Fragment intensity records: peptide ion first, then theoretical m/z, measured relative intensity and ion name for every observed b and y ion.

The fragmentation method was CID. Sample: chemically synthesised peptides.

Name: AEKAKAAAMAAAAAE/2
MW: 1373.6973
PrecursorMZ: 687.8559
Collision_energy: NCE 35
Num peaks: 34
201.087 10 b2
219.098 30 y2
290.135 30 y3
329.182 30 b3
361.172 40 y4
371.216 20 b8++
400.219 50 b4
432.209 50 y5
472.255 60 b10++
488.250 20 y11++
503.246 60 y6
507.774 200 b11++
523.769 40 y12++
528.314 60 b5
543.292 320 b12++
578.811 999 b13++
587.816 120 y13++
599.351 110 b6
614.329 739 b14++
634.286 90 y7
652.337 40 y14++
670.388 300 b7
705.324 30 y8
741.425 260 b8
776.361 20 y9
847.398 40 y10
872.466 270 b9
943.503 260 b10
975.493 40 y11
1014.540 230 b11
1046.530 70 y12
1085.577 170 b12
1156.614 90 b13
1227.651 10 b14

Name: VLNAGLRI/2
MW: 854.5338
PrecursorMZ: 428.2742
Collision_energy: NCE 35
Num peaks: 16
132.102 20 y1
213.160 350 b2
288.203 70 y2
322.198 50 y6++
327.203 110 b3
362.727 260 b7++
378.740 50 y7++
398.240 240 b4
401.287 50 y3
455.261 20 b5
458.309 380 y4
529.346 160 y5
568.345 60 b6
643.389 999 y6
724.446 100 b7
756.473 40 y7

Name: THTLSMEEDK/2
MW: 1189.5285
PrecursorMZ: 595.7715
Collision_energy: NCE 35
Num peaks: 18
239.114 430 b2
262.140 110 y2
340.162 100 b3
391.182 40 y3
400.684 50 b7++
453.246 70 b4
520.225 160 y4
522.719 40 b9++
540.278 40 b5
545.248 150 y9++
651.265 70 y5
671.318 30 b6
738.297 210 y6
800.361 40 b7
851.382 300 y7
929.403 110 b8
952.429 999 y8
1044.430 60 b9